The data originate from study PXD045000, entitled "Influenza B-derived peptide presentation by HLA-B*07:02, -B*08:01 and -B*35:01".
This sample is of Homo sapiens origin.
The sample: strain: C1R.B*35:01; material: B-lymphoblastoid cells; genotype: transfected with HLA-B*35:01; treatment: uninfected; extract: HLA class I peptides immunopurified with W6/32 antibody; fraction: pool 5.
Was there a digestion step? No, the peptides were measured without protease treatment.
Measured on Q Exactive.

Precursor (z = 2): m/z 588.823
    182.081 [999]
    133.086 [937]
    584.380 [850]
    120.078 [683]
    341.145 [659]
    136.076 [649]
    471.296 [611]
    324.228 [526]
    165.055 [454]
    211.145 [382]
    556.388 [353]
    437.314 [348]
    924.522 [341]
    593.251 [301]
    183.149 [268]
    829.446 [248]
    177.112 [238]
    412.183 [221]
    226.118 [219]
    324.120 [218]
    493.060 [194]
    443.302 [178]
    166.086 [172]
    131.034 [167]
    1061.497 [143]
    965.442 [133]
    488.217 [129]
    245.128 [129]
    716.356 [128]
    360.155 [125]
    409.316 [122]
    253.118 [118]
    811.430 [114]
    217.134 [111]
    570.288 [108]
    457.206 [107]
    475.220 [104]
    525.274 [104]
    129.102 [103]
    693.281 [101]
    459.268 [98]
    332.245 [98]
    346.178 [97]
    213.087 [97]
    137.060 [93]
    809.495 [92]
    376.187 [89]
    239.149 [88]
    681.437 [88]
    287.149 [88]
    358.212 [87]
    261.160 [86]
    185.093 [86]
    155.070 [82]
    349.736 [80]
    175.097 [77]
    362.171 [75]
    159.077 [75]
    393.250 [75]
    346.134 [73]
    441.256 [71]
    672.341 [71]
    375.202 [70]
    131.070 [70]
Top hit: LPILFPQDAY (prob. 99%)
PTMs: none | Chemical formula: C58H85N11O15 | Intensity explained: 51% | Bonds covered: 8 of 9 | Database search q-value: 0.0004 | Neutral mass: 1175.631 Da
Assignments: y1 182.081, b5 584.380, internal-PQD 341.145, immonium Y 136.076, internal-PILF 471.296, b3 324.228, b2 211.145, a5 556.388, b4 437.314, b8 924.522, y5 593.251, a2 183.149, internal-PQDA 412.183, internal-FPQD 488.217, a4 409.316, y2 253.118, b7 809.495, b6 681.437, internal-LFP 358.212